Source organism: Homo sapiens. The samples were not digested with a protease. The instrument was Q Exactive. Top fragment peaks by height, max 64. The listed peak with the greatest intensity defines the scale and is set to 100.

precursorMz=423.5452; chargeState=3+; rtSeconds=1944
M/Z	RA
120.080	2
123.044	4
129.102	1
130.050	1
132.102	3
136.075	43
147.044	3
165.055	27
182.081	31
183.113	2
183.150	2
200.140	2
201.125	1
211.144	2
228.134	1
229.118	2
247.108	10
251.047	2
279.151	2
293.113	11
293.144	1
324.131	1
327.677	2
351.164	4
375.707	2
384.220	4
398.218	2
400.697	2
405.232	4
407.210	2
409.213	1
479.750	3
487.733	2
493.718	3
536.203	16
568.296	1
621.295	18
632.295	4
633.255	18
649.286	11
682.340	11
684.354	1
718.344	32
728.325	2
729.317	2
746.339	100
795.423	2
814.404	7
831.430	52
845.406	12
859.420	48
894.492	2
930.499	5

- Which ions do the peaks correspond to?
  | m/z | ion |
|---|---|
| 182.08 | y1 +Y |
| 211.14 | b2 +LP |
| 632.30 | b5 +HM[+15.9949]H |
| 746.34 | b6 +N |
| 859.42 | b7 +I |
| 479.75 | b8^2 +V |
| 293.11 | y2-H2O |
| 568.30 | b5-CH4SO |
| 682.34 | b6-CH4SO |
| 728.33 | b6-H2O |
| 729.32 | b6-NH3 |
| 795.42 | b7-CH4SO |
| 894.49 | b8-CH4SO |
| 183.15 | a2 |
| 718.34 | a6 |
| 831.43 | a7 |
| 200.14 | internal NI-CO |
| 201.13 | internal VE-CO |
| 228.13 | internal NI |
| 229.12 | internal VE |
| 536.20 | internal HM[+15.9949]HN |
| 633.26 | internal PHM[+15.9949]HN |
| 136.08 | Y immonium |

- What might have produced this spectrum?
  LPHM[+15.9949]HNIVEY [99%]

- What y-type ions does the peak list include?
  y1.

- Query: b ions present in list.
  b2, b5, b6, b7 and b8.

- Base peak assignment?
  The ion at m/z 746.339 is b6, corresponding to the first 6 residues (LPHMHN), charge 1+.

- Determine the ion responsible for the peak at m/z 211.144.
  For m/z 211.144, the assignment is b2: the first 2 residues (LP), charge 1+.